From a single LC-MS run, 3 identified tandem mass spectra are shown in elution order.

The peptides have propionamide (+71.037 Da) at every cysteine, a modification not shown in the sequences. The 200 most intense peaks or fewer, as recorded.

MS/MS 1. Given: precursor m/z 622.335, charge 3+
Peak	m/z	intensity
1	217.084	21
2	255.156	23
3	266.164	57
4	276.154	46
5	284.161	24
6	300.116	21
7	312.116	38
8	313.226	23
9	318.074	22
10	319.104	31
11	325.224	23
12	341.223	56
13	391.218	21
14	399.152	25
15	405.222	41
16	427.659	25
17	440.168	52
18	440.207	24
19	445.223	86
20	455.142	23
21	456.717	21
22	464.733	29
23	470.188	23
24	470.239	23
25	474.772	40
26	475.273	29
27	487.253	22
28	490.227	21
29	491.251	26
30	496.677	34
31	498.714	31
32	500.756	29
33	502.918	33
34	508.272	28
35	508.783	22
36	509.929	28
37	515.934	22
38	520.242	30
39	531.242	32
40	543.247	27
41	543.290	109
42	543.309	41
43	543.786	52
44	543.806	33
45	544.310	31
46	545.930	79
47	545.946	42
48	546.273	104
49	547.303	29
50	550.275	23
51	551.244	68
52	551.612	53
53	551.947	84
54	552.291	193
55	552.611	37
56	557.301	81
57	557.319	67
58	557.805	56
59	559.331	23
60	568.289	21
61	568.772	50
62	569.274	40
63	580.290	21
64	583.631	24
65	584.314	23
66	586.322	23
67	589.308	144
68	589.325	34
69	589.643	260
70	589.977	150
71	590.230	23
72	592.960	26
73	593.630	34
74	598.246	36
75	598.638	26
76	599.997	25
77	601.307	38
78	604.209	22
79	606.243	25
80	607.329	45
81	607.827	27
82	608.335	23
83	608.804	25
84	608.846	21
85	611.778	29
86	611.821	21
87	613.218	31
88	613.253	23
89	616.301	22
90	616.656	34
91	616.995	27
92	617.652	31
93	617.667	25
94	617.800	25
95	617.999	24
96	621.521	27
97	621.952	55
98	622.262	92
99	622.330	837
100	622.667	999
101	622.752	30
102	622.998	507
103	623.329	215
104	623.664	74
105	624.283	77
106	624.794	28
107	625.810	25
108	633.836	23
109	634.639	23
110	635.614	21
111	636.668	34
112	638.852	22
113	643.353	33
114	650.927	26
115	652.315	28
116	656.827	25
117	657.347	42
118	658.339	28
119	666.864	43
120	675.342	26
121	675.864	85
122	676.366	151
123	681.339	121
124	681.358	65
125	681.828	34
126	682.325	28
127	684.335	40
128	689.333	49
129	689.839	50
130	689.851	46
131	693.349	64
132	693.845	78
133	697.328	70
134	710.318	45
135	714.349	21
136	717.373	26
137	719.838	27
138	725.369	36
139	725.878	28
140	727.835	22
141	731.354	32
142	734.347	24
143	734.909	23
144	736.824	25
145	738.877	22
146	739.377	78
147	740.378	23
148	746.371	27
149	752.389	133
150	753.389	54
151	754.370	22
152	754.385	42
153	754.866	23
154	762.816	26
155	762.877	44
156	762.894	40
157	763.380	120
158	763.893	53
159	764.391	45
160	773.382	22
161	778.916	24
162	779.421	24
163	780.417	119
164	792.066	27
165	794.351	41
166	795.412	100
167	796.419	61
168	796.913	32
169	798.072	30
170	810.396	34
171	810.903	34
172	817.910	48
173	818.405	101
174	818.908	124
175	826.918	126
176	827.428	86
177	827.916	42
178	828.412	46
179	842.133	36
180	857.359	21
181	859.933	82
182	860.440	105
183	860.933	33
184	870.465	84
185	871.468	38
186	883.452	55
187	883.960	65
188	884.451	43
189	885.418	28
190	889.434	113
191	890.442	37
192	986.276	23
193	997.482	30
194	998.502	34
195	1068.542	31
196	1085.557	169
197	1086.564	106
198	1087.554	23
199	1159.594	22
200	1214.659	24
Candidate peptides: {"VLQCHKPVHAEYLEK": "secure"}
Molecular formula: C84H133N23O23S | Monoisotopic mass: 1863.9665 Da
Fragment annotation:
m/z 276.154: y2
m/z 552.291: y4
m/z 681.339: y5
m/z 752.389: y6
m/z 889.434: y7
m/z 445.223: y7^2+
m/z 1085.557: y9
m/z 543.290: y9^2+
m/z 607.329: y10^2+
m/z 675.864: y11^2+
m/z 762.877: y12^2+
m/z 826.918: y13^2+
m/z 551.612: y13^3+
m/z 883.452: y14^2+
m/z 589.308: y14^3+
m/z 341.223: b3
m/z 652.315: b5
m/z 780.417: b6
m/z 557.301: b9^2+
m/z 657.347: b11^2+
m/z 738.877: b12^2+
m/z 795.412: b13^2+
m/z 859.933: b14^2+
m/z 1068.542: y9-17
m/z 666.864: y11-18^2+
m/z 754.370: y12-17^2+
m/z 817.910: y13-18^2+
m/z 818.405: y13-17^2+
m/z 763.380: b6-17
m/z 860.440: b7-17
m/z 584.314: b10-17^2+
m/z 313.226: a3
m/z 616.656: p-17^3+
m/z 622.330: p^3+
m/z 325.224: internal KPV
m/z 405.222: internal PVHA
m/z 440.168: internal QCH
m/z 440.207: internal CHK
m/z 697.328: internal PVHAEY
m/z 551.947: y13^3+ isotope
m/z 557.805: b9^2+ isotope
m/z 589.643: y14^3+ isotope
m/z 589.977: y14^3+ 2nd isotope
m/z 607.827: y10^2+ isotope
m/z 616.995: p-17^3+ isotope
m/z 622.667: p^3+ isotope
m/z 622.998: p^3+ 2nd isotope
m/z 623.329: p^3+ 3rd isotope
m/z 753.389: y6 isotope
m/z 754.385: y6 2nd isotope
m/z 754.866: y12-17^2+ isotope
m/z 818.908: y13-17^2+ isotope
m/z 883.960: y14^2+ isotope
m/z 890.442: y7 isotope
m/z 1086.564: y9 isotope

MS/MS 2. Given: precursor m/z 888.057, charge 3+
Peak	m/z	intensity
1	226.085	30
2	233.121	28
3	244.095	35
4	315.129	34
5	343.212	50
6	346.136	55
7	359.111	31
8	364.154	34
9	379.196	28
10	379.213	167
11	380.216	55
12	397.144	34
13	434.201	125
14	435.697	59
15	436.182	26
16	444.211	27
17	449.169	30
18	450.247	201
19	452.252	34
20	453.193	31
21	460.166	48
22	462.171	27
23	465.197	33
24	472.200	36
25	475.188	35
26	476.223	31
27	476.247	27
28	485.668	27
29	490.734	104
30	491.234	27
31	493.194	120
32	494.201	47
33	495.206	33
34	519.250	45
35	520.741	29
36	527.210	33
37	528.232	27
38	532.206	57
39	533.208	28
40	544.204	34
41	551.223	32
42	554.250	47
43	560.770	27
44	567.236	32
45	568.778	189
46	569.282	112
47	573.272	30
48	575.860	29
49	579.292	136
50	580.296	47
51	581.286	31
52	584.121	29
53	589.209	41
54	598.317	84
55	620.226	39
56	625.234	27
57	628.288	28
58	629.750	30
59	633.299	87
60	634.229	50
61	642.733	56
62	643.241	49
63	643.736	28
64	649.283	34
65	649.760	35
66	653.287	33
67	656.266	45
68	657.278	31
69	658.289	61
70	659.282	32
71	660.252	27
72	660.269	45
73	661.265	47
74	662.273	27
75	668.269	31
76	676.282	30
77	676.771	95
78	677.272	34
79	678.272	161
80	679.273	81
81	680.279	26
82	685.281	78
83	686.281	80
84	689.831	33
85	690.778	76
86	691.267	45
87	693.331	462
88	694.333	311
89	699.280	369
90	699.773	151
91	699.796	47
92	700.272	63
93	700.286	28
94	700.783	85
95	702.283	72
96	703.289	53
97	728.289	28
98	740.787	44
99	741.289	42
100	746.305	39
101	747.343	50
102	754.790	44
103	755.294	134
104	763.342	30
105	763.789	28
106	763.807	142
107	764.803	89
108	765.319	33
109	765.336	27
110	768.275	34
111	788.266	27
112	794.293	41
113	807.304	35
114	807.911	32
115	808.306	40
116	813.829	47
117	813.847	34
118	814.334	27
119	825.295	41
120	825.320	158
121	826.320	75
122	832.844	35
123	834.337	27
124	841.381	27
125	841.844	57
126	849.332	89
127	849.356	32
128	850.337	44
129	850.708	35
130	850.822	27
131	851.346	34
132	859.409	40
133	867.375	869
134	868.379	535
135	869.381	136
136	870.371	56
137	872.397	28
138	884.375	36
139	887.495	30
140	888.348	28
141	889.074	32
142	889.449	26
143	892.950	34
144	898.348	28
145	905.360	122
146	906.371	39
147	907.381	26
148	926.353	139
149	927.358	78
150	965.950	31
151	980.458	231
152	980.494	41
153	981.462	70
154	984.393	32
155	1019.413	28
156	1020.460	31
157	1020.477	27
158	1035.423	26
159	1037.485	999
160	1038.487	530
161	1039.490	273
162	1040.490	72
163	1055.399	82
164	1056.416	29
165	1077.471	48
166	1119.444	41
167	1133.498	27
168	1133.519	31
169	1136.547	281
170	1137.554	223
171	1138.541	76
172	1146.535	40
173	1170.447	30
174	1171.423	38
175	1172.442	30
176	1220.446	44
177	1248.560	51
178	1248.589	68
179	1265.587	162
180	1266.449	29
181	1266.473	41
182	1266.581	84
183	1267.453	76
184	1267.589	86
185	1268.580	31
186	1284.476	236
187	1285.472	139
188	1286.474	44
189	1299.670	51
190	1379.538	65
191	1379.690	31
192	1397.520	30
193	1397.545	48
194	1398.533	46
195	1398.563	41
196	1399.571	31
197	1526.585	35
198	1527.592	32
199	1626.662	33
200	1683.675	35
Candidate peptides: {"ESFEGQM[+15.9949]TEDNIEVGICNEAGFR": "secure"}
Molecular formula: C110H168N30O43S2 | Monoisotopic mass: 2661.1323 Da
Fragment annotation:
m/z 379.213: y3
m/z 450.247: y4
m/z 579.292: y5
m/z 693.331: y6
m/z 867.375: y7
m/z 434.201: y7^2+
m/z 980.458: y8
m/z 490.734: y8^2+
m/z 1037.485: y9
m/z 519.250: y9^2+
m/z 1136.547: y10
m/z 568.778: y10^2+
m/z 1265.587: y11
m/z 633.299: y11^2+
m/z 689.831: y12^2+
m/z 364.154: b3
m/z 493.194: b4
m/z 678.272: b6
m/z 825.320: b7
m/z 926.353: b8
m/z 1055.399: b9
m/z 1170.447: b10
m/z 1284.476: b11
m/z 1397.545: b12
m/z 1526.585: b13
m/z 849.356: y7-18
m/z 1020.460: y9-17
m/z 1248.560: y11-17
m/z 346.136: b3-18
m/z 475.188: b4-18
m/z 532.206: b5-18
m/z 660.269: b6-18
m/z 807.304: b7-18
m/z 1266.473: b11-18
m/z 1267.453: b11-17
m/z 1379.538: b12-18
m/z 465.197: a4
m/z 244.095: internal NE
m/z 315.129: internal EGQ
m/z 460.166: internal TEDN
m/z 472.200: internal EDNI
m/z 380.216: y3 isotope
m/z 491.234: y8^2+ isotope
m/z 494.201: b4 isotope
m/z 495.206: b4 2nd isotope
m/z 533.208: b5-18 isotope
m/z 569.282: y10^2+ isotope
m/z 580.296: y5 isotope
m/z 679.273: b6 isotope
m/z 680.279: b6 2nd isotope
m/z 694.333: y6 isotope
m/z 826.320: b7 isotope
m/z 868.379: y7 isotope
m/z 869.381: y7 2nd isotope
m/z 927.358: b8 isotope
m/z 981.462: y8 isotope
m/z 1038.487: y9 isotope
m/z 1039.490: y9 2nd isotope
m/z 1040.490: y9 3rd isotope
m/z 1137.554: y10 isotope
m/z 1266.581: y11 isotope
m/z 1267.589: y11 2nd isotope
m/z 1285.472: b11 isotope
m/z 1286.474: b11 2nd isotope
m/z 1527.592: b13 isotope

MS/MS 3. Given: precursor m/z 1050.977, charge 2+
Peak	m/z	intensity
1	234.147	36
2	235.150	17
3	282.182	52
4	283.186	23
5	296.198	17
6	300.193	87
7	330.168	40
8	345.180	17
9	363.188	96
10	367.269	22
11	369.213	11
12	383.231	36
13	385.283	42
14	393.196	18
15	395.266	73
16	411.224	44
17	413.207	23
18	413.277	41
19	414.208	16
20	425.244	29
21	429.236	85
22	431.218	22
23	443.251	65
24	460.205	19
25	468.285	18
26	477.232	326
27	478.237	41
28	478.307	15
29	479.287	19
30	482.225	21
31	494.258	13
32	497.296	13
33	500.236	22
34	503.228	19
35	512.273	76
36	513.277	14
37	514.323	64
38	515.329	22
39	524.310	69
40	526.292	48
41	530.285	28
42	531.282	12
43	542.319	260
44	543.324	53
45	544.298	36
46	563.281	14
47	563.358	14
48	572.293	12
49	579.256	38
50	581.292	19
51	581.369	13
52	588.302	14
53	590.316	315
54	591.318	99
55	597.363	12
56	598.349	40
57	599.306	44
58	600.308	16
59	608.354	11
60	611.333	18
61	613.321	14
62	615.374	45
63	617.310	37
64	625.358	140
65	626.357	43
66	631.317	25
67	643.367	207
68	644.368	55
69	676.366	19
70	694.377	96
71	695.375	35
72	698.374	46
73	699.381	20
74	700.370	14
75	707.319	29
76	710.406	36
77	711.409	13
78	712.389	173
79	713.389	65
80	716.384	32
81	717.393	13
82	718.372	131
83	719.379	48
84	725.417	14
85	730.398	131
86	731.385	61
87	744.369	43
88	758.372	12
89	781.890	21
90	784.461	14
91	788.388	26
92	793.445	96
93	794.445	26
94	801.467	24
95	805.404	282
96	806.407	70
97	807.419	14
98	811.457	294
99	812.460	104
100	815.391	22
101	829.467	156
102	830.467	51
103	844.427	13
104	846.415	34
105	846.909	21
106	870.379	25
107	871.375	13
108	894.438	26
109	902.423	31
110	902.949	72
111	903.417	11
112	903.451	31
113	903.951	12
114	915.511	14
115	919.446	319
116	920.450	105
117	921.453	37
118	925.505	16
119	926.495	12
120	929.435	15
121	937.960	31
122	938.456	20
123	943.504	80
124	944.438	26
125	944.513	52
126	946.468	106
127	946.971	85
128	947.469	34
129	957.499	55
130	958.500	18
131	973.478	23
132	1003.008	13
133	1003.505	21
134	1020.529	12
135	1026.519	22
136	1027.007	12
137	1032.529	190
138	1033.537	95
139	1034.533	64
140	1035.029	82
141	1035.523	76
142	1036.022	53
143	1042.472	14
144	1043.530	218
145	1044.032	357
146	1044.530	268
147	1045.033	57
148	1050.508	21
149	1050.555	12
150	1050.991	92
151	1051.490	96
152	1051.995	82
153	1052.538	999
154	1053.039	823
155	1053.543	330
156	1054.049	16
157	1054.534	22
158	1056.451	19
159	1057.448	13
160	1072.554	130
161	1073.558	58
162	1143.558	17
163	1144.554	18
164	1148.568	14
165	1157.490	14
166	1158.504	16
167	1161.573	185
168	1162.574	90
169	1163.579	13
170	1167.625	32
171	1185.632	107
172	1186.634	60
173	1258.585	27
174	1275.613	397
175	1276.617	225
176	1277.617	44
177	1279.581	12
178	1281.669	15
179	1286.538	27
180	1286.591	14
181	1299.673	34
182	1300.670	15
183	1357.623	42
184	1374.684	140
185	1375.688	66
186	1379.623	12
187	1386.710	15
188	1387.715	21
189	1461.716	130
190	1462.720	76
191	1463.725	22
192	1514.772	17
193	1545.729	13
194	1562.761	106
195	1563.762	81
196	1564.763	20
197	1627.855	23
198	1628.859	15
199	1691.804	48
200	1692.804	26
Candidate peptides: {"MLEELQAETWYQGEMSR": "probable"}
Molecular formula: C90H137N23O31S2 | Monoisotopic mass: 2099.9292 Da
Fragment annotation:
m/z 393.196: y3
m/z 579.256: y5
m/z 707.319: y6
m/z 870.379: y7
m/z 1056.451: y8
m/z 1157.490: y9
m/z 1286.538: y10
m/z 744.369: b6
m/z 815.391: b7
m/z 944.438: b8
m/z 1042.472: p-17^2+
m/z 871.375: y7 isotope
m/z 1057.448: y8 isotope

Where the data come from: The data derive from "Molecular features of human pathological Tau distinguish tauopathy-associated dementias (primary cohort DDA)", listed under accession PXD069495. Sample: Homo sapiens. Sample conditions: material: cerebral cortex; clinical group: chronic traumatic encephalopathy; extract: sarkosyl-insoluble fraction. Digestion protease: trypsin. Mass spectrometer: timsTOF Pro.